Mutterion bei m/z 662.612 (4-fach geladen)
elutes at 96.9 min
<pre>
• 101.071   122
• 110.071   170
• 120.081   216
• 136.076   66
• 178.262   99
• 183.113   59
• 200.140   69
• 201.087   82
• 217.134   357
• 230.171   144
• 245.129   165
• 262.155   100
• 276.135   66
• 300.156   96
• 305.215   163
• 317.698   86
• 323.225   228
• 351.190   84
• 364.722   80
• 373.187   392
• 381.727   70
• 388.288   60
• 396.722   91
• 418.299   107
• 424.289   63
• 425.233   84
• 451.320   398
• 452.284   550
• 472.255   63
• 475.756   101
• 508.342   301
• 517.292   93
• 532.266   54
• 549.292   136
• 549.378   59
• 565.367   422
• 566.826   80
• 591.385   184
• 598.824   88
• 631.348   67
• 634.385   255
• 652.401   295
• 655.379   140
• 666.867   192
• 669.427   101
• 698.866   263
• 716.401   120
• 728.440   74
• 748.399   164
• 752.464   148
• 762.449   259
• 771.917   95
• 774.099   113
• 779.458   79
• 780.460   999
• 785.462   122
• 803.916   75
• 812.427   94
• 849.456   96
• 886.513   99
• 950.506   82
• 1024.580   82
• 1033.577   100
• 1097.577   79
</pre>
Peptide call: (tmtpro)-FLSQPFQVAEVFTGHM(ox)GK(tmtpro)
Conf.: 99%
Chemical formula: C110[13C]14H189N25[15N]4O32S | Monoisotopic mass: 2646.4125 Da | Explained intensity: 81% | Bond coverage: 15 of 17 | Species: Mus musculus | Residues the ladder does not order: P5-F6, A9-E10
Fragment matches:
101.071: immonium Q
110.071: immonium H
120.081: immonium F
201.087: internal-AE
217.134: internal-PF-CO
245.129: internal-PF
276.135: internal-FQ
300.156: internal-VAE
305.215: tag ion
364.722: y4-CH4SO²⁺
373.187: internal-QPF
396.722: y4²⁺
424.289: a1
425.233: y5²⁺
451.320: y1
452.284: b1
472.255: internal-PFQV
475.756: y6²⁺
508.342: y2
517.292: y7-CH4SO²⁺
549.292: y7²⁺
565.367: b2
566.826: y8-CH4SO²⁺
598.824: y8²⁺
634.385: b3-H2O
652.401: b3
655.379: y3
666.867: y10-CH4SO²⁺
698.866: y10²⁺
716.401: y11-CH4SO²⁺
728.440: y4-CH4SO
748.399: y11²⁺
752.464: a4
762.449: b4-H2O
780.460: b4
785.462: y5-CH4SO
803.916: y12-NH3²⁺
812.427: y12²⁺
849.456: y5
886.513: y6-CH4SO
950.506: y6
1024.580: b6
1033.577: y7-CH4SO
1097.577: y7

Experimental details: The biological source of the sample is Mus musculus. Sample details: material: heart. enzyme=trypsin. Which instrument and fragmentation? Orbitrap Fusion Lumos and HCD.